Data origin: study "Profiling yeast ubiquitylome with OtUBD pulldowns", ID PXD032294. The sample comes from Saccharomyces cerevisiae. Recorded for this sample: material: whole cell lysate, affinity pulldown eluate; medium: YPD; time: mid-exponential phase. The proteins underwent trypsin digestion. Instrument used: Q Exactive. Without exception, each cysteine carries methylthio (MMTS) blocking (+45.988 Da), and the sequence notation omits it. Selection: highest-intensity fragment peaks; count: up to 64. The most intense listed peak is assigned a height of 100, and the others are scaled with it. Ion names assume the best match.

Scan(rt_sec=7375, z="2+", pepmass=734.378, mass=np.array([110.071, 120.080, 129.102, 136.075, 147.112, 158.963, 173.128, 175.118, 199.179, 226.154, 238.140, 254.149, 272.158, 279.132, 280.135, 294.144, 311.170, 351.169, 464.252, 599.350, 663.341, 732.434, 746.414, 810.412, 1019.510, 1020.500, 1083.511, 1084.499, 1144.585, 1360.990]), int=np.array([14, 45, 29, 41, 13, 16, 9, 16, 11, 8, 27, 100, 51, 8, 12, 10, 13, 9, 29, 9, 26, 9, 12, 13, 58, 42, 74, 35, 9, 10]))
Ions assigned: 147.112 = y1, 294.144 = y2, 351.169 = y3, 464.252 = y4, 663.341 = y6, 810.412 = y7, 1083.511 = y10, 272.158 = b3, 129.102 = y1-H2O, 599.350 = y6-CH4SO, 746.414 = y7-CH4SO, 1019.510 = y10-CH4SO, 254.149 = b3-H2O, 120.080 = Imm-F
Best hit: GTLIGSEFAQLGM(+15.99)K, very high, 99%
Chemical formula: C64H106N16O21S
Calculated mass: 1466.7439 Da
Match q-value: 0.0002
Organism: Saccharomyces cerevisiae
Observed mass: 1466.741 Da